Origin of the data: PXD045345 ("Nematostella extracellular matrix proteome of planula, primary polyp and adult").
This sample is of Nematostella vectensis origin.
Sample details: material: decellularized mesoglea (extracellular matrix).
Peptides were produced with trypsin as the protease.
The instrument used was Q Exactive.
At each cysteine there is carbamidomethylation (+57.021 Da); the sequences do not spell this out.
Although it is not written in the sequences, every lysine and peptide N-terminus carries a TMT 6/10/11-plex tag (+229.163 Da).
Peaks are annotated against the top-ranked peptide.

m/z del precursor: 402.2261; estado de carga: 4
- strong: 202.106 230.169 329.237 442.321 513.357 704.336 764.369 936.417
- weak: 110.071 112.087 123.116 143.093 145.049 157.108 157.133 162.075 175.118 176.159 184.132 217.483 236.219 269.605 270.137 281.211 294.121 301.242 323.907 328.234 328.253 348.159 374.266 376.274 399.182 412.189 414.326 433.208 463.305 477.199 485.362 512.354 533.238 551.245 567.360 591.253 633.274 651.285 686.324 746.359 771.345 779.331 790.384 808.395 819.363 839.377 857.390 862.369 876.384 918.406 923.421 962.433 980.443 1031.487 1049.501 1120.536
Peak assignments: nothing assigned
Leading candidate: unidentified